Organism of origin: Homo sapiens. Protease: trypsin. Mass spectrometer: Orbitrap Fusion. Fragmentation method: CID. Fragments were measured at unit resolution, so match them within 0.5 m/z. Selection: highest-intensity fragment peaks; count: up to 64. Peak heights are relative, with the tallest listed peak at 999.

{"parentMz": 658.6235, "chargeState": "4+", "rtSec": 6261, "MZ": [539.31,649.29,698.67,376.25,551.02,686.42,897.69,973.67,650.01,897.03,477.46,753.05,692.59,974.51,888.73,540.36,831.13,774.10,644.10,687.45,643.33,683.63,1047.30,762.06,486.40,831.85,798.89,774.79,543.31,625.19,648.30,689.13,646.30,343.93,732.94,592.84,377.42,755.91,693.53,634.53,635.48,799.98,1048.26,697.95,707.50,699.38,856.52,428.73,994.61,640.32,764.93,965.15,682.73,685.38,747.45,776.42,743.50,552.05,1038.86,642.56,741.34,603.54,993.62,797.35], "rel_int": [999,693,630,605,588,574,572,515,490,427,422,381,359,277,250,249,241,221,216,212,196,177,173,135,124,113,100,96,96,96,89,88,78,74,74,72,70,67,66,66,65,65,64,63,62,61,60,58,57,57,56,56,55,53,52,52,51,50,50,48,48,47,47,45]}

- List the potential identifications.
  [TMT6plex]-RLNQVIFPVSYNDK[Acetyl]FYK[TMT6plex]
Chance of being right: 0.99

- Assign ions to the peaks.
  y2+ at 539.31, b9++ or b14+++ at 649.29, b15+++ at 698.67, y1+ at 376.25, b7++ at 551.02, y3+ at 686.42, b14++ at 973.67, b6++ at 477.46, b16+++ at 753.05, b10++ at 692.59, b13++ at 888.73, y2+ isotope at 540.36, b12++ or y11-H2O++ at 831.13, b11++ at 774.10, y3+ isotope at 687.45, b10-H2O++ at 683.63, b15++ at 1047.30, y5++ at 486.40, y6++ at 543.31, y7++ or y13-H2O+++ at 625.19, y1+ isotope at 377.42, y4+ at 856.52, b4+ at 741.34

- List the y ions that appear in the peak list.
  y1, y2, y3, y4, y5 and y6.